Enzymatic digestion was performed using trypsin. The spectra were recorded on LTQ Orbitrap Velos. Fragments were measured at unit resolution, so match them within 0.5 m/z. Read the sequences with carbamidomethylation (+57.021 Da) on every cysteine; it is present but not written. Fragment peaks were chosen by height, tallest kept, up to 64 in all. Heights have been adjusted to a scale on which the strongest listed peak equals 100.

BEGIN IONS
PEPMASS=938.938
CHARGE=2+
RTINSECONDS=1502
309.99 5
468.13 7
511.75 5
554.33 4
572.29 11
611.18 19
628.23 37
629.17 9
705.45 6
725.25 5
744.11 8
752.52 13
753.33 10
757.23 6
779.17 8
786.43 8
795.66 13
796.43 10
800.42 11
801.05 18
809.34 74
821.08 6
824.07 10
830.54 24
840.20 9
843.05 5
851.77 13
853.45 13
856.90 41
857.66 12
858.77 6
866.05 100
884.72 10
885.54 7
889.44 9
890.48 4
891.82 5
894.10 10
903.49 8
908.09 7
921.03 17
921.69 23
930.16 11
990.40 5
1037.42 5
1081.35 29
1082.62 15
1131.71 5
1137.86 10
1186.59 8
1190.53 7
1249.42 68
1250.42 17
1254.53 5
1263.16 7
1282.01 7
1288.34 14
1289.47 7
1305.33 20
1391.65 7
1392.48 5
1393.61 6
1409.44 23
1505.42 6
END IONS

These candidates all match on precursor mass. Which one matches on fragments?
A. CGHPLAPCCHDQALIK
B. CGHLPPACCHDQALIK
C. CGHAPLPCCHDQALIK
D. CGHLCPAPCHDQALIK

D, that is, CGHLCPAPCHDQALIK.

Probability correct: 0.99
Matched peaks: b4 (468.13); y5-H2O (554.33); y5 (572.29); b5 (628.23); b5 iso1 (629.17); y12++ (705.45); b6 (725.25); b7-NH3 (779.17); b14++ (809.34); y7 (824.07); y14++ (830.54); b15-H2O++ (856.90); b15++ (866.05); y9 (1081.35); b10 (1190.53); y11 (1249.42); y11 iso1 (1250.42); b11 (1305.33); y12-H2O (1391.65); y12 (1409.44)